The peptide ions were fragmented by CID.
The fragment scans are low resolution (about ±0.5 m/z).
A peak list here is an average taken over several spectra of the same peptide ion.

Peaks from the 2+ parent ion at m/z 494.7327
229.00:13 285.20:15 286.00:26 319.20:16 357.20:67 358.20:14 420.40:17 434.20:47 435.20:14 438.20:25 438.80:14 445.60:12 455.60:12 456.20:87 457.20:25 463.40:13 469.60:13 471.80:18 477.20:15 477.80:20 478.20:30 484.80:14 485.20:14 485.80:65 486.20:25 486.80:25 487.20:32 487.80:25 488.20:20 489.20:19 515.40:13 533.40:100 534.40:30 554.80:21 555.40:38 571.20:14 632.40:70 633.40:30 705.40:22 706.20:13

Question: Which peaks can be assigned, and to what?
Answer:
y3 +GDK: 319.20
y4 +D: 434.20
y5 +V: 533.40
y6 +V: 632.40
b2 +(ac)-AD: 229.00
b3 +G: 286.00
b4 +A: 357.20
b5 +V: 456.20
b6 +V: 555.40
b5-H2O or y9++: 438.20
parent-H2O++: 485.80
b4 13C: 358.20
y4 13C: 435.20
b5 13C: 457.20
y5 13C: 534.40
y6 13C: 633.40

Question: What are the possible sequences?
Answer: {"(ac)-ADGAVVDGDK": "high"}

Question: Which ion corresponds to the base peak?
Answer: m/z 533.40 is due to y5, that is, the last 5 residues (VDGDK), charge 1+.

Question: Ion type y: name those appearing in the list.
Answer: y3, y4, y5 and y6.

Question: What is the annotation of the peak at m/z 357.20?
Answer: Peak at m/z 357.20, assigned b4: the first 4 residues (ADGA), charge 1+.